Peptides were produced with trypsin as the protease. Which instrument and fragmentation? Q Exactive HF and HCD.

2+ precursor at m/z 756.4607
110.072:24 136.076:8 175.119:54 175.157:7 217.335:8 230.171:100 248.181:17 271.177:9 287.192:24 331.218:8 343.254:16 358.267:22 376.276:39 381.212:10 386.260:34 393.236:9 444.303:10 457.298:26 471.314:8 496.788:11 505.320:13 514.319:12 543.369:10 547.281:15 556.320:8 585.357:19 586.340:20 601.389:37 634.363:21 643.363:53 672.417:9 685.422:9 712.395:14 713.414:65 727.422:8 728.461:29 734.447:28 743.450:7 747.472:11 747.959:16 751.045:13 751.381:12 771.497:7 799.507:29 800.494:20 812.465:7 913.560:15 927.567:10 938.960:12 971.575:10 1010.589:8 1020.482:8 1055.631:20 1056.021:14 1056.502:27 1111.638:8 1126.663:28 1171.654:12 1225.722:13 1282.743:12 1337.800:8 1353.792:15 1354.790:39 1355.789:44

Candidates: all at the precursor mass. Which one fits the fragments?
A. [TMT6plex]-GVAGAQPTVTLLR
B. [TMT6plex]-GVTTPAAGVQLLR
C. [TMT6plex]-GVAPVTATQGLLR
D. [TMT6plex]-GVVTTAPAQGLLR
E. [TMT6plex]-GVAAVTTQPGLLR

[TMT6plex]-GVAGAQPTVTLLR, choice A. A count of matched b and y ions gives 15 for A, 8 for B, 9 for C, 7 for D and 10 for E.

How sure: 99%
Peaks accounted for:
230.171	intact tag
713.414	b6
175.119	y1
386.260	b2
799.507	y7
1126.663	y11
457.298	b3
287.192	b1
358.267	a2
1055.631	y10
585.357	b5
747.959	precursor-NH3²⁺
1225.722	y12
514.319	b4
927.567	y8
685.422	y6-NH3
271.177	y2-NH3
1337.800	b12
1111.638	b10
1010.589	b9